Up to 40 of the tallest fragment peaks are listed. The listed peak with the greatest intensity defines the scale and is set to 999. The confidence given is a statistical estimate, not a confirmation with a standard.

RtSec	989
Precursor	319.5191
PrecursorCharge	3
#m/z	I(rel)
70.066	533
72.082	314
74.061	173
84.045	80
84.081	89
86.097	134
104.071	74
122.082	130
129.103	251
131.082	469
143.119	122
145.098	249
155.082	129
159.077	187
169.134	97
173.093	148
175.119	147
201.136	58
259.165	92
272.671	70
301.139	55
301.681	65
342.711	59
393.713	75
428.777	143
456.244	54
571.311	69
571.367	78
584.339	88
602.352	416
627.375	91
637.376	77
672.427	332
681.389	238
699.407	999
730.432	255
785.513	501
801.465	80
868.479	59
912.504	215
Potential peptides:
- SAVPPTKEK: 0.98
Theoretical neutral mass: 955.5338 Da
Precursor mass error: +1.7 ppm
Cleavages seen: 5 of 8
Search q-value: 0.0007
Protein match: Ankyrin repeat and KH domain-containing protein 1 (ANKHD1, Q8IWZ3)
Observed mass: 955.535 Da
Labelled peaks:
70.066	imm. P
72.082	imm. V
74.061	y1^2
84.045	imm. E-H2O
84.081	imm. K-NH3
129.103	y1-H2O
131.082	a2
159.077	b2
301.681	y5^2
456.244	internal PTKE
584.339	y5-H2O
602.352	y5
681.389	b7
699.407	y6

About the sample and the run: Taxonomy: Homo sapiens. Peptides analyzed as is, no protease digest. MS instrument: orbitrap.